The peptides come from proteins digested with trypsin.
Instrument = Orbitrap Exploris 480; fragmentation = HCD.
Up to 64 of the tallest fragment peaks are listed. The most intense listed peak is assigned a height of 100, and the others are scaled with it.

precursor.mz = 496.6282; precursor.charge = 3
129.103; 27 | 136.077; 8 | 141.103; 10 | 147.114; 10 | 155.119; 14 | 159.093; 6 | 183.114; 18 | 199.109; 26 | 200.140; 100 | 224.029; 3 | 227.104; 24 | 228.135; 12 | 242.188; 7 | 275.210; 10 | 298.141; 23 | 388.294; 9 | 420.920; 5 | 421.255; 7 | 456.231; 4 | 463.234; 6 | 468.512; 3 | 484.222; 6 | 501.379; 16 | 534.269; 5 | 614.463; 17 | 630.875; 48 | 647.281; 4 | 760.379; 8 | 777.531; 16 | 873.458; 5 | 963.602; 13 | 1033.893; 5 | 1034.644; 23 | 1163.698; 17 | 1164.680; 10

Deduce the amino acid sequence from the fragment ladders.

In neutral form, the 3+ precursor at m/z 496.6282 has a mass of 1486.863 Da.

Series: y; read from: C-terminus; start: water plus a proton (19.018):
y1 147.114: +128.096 = K
y2 275.210: +128.096 = K
y3 388.294: +113.084 = L/I
y4 501.379: +113.085 = L/I
y5 614.463: +113.084 = L/I
y6 777.531: +163.068 = Y
y7 963.602: +186.071 = W
y8 1034.644: +71.042 = A
y9 1163.698: +129.054 = E
Subtracting the last y ion from MH+: 324.17 = an unresolved gap

From these steps alone: [324.17 Da]EAWYLLLKK. I and L are not distinguished.

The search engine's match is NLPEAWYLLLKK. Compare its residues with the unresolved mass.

- NLP: calculated 324.180, observed 324.17
Its calculated mass is 1486.855 Da, and the precursor gives 1486.863.

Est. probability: 99%
Assignments: 147.11 -> y1, 275.21 -> y2, 388.29 -> y3, 501.38 -> y4, 614.46 -> y5, 777.53 -> y6, 963.60 -> y7, 1034.64 -> y8, 1163.70 -> y9, 630.88 -> y10 2+, 420.92 -> y10 3+, 228.14 -> b2, 129.10 -> y1-H2O, 200.14 -> a2, 199.11 -> internal-PE-CO, 227.10 -> internal-PE, 242.19 -> internal-LK, 298.14 -> internal-PEA, 463.23 -> internal-WYL, 484.22 -> internal-PEAW, 647.28 -> internal-PEAWY, 136.08 -> Imm-Y, 159.09 -> Imm-W, 421.26 -> y10 3+ M+1